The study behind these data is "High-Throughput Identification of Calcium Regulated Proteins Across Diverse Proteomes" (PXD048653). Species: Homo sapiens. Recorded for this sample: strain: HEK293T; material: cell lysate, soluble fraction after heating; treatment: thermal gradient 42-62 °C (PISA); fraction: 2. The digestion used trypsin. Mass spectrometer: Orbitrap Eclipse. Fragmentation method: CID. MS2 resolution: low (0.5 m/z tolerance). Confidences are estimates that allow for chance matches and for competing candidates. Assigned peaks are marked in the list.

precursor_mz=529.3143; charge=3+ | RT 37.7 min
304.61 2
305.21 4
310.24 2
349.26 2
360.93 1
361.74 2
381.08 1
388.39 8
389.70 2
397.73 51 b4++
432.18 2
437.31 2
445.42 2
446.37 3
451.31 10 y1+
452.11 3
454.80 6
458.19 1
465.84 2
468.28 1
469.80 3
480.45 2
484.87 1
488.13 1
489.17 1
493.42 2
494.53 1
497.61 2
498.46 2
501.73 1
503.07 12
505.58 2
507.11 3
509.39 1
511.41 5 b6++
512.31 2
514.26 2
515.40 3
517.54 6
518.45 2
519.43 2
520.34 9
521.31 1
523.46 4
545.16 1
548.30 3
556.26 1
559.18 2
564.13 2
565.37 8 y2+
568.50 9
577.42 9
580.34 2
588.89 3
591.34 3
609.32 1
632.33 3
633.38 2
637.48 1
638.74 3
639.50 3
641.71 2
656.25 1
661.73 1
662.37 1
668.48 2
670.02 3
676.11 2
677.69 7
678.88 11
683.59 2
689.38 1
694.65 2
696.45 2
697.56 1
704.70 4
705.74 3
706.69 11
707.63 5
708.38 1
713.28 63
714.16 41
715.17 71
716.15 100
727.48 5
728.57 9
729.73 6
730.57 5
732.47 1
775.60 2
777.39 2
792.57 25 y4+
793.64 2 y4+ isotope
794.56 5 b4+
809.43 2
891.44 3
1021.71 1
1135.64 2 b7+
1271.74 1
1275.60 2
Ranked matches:
- (+304.21)-FRADNLNK(+304.21) (0.99)
Chemical formula: C58[13C]14H118N16[15N]4O19; Precursor mass error: -1.4 ppm; Matched intensity: 17%; Source protein: Serine--tRNA ligase, cytoplasmic (SARS1, P49591); Residues: 48-55; Taxon: Homo sapiens